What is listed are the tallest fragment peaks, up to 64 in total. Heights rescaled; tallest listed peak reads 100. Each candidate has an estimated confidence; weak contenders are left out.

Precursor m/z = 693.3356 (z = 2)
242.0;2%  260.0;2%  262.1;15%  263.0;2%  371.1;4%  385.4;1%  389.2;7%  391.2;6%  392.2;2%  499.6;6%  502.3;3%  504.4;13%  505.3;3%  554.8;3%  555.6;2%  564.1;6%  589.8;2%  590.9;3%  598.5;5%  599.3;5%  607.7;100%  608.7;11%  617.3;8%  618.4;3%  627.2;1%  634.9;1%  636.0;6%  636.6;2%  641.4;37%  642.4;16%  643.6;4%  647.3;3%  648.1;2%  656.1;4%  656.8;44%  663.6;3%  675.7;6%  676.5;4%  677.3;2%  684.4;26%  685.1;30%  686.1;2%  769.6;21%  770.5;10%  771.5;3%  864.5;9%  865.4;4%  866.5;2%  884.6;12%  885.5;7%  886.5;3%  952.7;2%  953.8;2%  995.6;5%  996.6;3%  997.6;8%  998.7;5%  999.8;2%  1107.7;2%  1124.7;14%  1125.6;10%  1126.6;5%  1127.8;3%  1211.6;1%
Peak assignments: 262.1 -> y2+ +SR, 391.2 -> y3+ +E, 504.4 -> y4+ +L, 641.4 -> y5+ +H, 769.6 -> y6+ +K, 884.6 -> y7+ +D, 997.6 -> y8+ +L, 499.6 -> y8++, 564.1 -> y9++ +E, 607.7 -> y10++ +S, 389.2 -> b3+ +(+57.02)-DSE, 502.3 -> b4+ +L, 617.3 -> b5+ +D, 995.6 -> b8+ +KHL, 1124.7 -> b9+ +E, 1211.6 -> b10+ +S, 371.1 -> b3-H2O+, 599.3 -> b5-H2O+, 864.5 -> b7-H2O+, 684.4 -> p-H2O++, 392.2 -> y3+ isotope, 505.3 -> y4+ isotope, 618.4 -> b5+ isotope, 642.4 -> y5+ isotope, 770.5 -> y6+ isotope, 885.5 -> y7+ isotope, 996.6 -> b8+ isotope, 998.7 -> y8+ isotope, 1125.6 -> b9+ isotope
Top candidate: (+57.02)-DSELDKHLESR
Certainty: moderate
Runners-up: D(+57.02)SELDKHLESR (very low)
The doubt is over which residue is modified.

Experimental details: Derived from Mus musculus. Sample details: strain: Neuro2A; material: cells; extract: anti-FLAG immunoprecipitate, SDS-PAGE separated. Cleavage enzyme: trypsin. Instrument for these spectra: LTQ Orbitrap. Fragments were measured at unit resolution, so match them within 0.5 m/z.